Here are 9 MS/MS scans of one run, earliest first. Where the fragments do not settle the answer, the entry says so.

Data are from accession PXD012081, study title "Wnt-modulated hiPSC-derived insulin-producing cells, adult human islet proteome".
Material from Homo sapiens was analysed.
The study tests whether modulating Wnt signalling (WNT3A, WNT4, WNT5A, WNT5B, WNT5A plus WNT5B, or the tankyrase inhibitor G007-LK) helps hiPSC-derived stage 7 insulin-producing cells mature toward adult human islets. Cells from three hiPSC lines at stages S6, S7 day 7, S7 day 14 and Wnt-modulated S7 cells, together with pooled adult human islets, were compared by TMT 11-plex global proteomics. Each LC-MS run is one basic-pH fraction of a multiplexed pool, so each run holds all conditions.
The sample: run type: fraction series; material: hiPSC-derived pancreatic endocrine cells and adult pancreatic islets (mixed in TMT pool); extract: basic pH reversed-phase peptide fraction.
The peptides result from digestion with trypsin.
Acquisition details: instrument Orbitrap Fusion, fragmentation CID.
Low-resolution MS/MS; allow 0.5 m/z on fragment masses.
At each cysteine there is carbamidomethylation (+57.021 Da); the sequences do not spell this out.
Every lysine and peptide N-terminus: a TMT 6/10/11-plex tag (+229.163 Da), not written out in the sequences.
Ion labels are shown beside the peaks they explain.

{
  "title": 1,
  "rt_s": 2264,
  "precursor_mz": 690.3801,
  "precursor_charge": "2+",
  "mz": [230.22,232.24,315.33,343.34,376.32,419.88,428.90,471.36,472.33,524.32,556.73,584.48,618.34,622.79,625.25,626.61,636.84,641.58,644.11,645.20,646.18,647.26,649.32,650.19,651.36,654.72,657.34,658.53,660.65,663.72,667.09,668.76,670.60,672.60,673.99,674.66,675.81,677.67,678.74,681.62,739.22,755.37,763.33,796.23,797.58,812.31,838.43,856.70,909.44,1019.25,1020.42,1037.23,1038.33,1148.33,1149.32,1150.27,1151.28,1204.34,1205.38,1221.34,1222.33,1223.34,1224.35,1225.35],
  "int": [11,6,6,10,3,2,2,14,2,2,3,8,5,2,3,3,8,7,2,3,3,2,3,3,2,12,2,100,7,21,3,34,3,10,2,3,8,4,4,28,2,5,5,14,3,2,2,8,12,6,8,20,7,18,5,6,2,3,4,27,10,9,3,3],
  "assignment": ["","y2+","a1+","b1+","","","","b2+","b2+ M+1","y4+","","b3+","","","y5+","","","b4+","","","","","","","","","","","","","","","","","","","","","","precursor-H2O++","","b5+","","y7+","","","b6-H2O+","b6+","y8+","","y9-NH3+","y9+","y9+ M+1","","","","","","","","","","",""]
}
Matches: {"IQIGNTYEGR": "99%"}
Chemical formula: C57[13C]4H99N16[15N]O19
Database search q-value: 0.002
Stretches of unproven order: Y7-E8, G9-R10

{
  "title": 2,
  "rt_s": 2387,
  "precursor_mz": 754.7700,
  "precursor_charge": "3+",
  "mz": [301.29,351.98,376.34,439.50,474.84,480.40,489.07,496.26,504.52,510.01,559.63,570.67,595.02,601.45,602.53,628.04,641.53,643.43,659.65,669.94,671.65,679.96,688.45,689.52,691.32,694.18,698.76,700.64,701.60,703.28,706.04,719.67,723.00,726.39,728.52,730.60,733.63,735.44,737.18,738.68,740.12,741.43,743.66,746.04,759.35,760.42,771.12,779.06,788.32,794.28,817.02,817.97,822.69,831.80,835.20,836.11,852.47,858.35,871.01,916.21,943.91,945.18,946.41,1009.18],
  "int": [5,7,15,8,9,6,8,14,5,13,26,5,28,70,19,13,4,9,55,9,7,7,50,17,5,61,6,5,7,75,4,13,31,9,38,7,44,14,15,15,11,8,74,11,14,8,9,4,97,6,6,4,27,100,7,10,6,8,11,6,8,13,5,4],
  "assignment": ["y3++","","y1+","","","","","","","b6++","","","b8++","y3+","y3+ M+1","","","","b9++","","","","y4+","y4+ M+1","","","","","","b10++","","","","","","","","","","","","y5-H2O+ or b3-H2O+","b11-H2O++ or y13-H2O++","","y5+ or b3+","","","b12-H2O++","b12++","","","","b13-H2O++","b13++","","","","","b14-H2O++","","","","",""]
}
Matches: {"KN[+0.9840]GSTAVAESVASPQK": "90%"}
Chemical formula: C89[13C]12H171N22[15N]3O32
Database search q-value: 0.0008
Stretches of unproven order: K1-A6, V7-A8, V11-A12, P14-Q15

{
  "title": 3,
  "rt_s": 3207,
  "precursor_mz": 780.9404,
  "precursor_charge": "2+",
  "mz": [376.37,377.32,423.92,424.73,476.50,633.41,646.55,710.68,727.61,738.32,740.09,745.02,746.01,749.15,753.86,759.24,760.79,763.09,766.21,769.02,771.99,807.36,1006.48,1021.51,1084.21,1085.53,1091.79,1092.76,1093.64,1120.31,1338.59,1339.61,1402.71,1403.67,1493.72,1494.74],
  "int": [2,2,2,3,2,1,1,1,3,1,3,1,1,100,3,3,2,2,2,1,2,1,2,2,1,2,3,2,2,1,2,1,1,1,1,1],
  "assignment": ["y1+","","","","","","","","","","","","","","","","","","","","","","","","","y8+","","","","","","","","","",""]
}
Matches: {"FVSTM[+15.9949]SSSIK": "35%", "another sequence or form": "65%"}

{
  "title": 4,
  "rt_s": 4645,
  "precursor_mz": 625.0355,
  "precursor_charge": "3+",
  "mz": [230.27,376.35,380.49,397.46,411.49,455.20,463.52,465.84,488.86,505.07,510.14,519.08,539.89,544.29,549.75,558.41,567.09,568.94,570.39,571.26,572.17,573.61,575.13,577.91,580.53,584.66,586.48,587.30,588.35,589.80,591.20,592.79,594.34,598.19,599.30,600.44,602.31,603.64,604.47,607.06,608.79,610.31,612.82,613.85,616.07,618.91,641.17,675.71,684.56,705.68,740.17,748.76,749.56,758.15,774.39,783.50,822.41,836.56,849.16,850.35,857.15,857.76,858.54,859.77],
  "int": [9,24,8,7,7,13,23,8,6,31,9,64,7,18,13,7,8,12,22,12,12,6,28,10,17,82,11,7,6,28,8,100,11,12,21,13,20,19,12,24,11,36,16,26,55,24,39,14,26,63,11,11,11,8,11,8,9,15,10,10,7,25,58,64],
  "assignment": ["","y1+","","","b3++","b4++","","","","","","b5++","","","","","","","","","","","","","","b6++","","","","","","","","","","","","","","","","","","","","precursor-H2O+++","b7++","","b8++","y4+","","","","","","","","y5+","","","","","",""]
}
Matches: {"KSFSQMISEK via the M+1 peak": "99%"}
Chemical formula: C75[13C]12H145N16[15N]3O23S
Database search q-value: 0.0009
Stretches of unproven order: K1-F3

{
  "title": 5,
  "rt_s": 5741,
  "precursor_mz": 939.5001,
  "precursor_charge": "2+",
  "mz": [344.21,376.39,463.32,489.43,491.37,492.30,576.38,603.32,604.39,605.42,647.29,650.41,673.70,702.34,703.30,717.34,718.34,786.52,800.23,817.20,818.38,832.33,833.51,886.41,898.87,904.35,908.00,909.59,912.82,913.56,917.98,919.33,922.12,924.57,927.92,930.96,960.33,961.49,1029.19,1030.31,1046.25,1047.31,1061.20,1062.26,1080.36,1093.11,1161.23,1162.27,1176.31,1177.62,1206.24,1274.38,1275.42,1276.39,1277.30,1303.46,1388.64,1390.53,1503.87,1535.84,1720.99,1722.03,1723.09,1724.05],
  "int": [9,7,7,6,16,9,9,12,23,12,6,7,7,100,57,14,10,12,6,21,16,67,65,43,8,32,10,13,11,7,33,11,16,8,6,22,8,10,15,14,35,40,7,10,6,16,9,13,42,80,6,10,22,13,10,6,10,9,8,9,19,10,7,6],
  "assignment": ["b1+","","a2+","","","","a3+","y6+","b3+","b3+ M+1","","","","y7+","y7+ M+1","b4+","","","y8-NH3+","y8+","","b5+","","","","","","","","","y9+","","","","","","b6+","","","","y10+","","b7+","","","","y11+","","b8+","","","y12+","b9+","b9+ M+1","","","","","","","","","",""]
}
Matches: {"NFILDQTN[+0.9840]VSAAAQR": "99%"}
Chemical formula: C78[13C]4H133N22[15N]O27
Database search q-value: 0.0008
Stretches of unproven order: F2-I3, S10-R15

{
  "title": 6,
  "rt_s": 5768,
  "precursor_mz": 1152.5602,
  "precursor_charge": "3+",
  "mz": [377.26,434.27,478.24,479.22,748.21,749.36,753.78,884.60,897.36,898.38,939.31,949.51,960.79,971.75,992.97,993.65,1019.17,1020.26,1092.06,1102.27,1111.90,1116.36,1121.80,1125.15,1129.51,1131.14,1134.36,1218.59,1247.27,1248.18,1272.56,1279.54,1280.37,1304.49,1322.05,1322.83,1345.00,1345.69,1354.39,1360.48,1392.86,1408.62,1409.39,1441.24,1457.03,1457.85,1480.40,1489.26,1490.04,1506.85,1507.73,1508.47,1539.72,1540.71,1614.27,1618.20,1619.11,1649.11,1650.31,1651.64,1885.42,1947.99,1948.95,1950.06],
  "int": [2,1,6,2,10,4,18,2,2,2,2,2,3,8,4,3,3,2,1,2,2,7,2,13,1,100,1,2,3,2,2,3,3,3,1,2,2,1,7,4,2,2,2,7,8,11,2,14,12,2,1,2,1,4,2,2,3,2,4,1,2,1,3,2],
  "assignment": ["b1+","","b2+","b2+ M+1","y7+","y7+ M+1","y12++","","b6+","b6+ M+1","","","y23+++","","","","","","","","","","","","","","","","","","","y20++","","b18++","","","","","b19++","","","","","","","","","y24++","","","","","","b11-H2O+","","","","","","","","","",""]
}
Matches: {"FTPPPQPQQ[+0.9840]CM[+15.9949]EFDKEATVPCSATGR via the M+1 peak": "25%", "FTPPPQPQ[+0.9840]QCM[+15.9949]EFDKEATVPCSATGR via the M+1 peak": "20%", "FTPPPQ[+0.9840]PQQCM[+15.9949]EFDKEATVPCSATGR via the M+1 peak": "5%", "another sequence or form": "50%"}

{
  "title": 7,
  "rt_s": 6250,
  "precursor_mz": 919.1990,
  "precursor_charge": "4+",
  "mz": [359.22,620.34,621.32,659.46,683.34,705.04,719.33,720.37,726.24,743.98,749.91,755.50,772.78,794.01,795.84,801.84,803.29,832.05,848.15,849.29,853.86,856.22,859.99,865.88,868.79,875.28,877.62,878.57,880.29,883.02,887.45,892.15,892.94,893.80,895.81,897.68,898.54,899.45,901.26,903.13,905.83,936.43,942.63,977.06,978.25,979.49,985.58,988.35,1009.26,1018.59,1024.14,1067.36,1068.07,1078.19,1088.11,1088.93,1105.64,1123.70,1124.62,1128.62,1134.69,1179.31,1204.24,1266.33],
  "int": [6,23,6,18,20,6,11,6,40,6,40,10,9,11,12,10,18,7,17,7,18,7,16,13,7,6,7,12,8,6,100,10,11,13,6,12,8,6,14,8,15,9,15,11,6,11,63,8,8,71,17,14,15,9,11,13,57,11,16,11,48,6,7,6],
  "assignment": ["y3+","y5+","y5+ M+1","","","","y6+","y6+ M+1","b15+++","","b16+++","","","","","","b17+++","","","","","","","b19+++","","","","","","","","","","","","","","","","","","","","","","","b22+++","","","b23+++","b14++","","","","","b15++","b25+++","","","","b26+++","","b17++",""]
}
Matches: {"KNIIEATHM[+15.9949]YDNAAEACSTTEEVFNSPR via the M+1 peak": "98%"}
Chemical formula: C150[13C]8H248N40[15N]2O54S2
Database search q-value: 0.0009
Stretches of unproven order: K1-A14, S18-T19, T20-E22, F24-N25, P27-R28

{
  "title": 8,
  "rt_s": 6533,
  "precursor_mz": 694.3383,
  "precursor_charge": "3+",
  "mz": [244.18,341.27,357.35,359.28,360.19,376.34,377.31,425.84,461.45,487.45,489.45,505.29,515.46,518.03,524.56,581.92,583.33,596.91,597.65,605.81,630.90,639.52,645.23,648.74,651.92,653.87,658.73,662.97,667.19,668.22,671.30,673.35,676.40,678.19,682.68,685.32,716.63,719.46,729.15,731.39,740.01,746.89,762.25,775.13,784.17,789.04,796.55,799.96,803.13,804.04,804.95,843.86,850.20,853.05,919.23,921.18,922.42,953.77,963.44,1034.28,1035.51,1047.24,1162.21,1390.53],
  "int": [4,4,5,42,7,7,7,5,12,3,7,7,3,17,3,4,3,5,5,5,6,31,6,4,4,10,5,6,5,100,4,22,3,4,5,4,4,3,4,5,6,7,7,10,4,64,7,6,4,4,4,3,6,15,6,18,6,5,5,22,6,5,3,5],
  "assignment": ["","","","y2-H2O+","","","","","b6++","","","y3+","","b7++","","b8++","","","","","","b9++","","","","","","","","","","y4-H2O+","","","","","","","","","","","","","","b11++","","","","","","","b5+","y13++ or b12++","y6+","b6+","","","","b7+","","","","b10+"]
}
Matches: {"M[+15.9949]TDQEAIQDLWQW[+15.9949]R": "40%", "another sequence or form": "60%"}

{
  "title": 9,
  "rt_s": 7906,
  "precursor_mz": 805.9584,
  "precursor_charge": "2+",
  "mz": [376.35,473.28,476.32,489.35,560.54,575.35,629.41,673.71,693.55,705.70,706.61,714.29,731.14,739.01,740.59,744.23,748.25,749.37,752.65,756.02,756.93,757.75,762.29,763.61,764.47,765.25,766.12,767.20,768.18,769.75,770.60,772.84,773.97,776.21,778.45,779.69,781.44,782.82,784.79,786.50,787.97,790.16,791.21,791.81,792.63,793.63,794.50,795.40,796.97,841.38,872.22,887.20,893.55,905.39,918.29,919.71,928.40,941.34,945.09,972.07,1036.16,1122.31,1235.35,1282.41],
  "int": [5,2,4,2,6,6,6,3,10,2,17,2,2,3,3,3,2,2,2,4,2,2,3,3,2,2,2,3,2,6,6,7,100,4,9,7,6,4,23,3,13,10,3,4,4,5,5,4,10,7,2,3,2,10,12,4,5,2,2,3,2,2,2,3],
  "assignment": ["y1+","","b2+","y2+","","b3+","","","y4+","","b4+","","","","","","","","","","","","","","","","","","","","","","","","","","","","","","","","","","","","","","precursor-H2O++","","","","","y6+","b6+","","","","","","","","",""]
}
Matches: {"VFVMPN[+0.9840]GM[+15.9949]LK": "98%"}
Chemical formula: C68[13C]8H125N13[15N]2O18S2
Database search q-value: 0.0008
Stretches of unproven order: V1-F2, P5-N6, G7-M8